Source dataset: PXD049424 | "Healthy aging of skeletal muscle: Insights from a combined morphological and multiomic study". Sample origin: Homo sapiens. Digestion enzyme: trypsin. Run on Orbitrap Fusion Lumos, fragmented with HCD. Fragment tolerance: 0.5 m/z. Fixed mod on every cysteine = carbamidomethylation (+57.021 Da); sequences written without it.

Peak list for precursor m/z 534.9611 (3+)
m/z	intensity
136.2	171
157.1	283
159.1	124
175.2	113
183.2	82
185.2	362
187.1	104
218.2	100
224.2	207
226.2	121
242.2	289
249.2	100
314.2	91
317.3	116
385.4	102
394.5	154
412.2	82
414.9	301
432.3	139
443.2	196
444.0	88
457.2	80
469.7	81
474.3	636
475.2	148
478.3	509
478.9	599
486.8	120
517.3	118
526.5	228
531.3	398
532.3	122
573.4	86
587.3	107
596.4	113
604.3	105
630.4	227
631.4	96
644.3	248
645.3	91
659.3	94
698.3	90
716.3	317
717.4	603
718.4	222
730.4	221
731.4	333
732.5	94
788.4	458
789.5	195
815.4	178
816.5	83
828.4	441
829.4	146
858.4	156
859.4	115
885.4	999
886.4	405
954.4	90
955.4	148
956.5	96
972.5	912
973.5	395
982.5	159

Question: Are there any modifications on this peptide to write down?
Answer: Nope.

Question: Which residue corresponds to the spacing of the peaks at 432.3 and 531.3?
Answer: A gap of 99.0 fits valine (V), residue mass 99.1.

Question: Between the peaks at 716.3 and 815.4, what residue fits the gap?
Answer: The residue mass of valine (V) is 99.1, which matches the gap of 99.1.

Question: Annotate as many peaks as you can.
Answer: [(159.1, "y(3)++"), (218.2, "y(2)"), (317.3, "y(3)"), (432.3, "y(4)"), (444.0, "b(10)++"), (457.2, "a(5)"), (478.3, "b(11)-H2O++"), (531.3, "y(5)"), (532.3, "y(5) iso1"), (630.4, "y(6)"), (631.4, "y(6) iso1"), (659.3, "b(7)"), (698.3, "b(8)-H2O"), (716.3, "b(8)"), (717.4, "y(7)"), (718.4, "y(7) iso1"), (788.4, "y(8)"), (789.5, "y(8) iso1"), (815.4, "b(9)"), (816.5, "b(9) iso1"), (955.4, "b(11)-H2O"), (956.5, "b(11)-H2O iso1")]

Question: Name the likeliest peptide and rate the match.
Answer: AKDAVSSGVASVVDVAK 99%

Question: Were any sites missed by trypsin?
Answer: It contains 1, located after K2.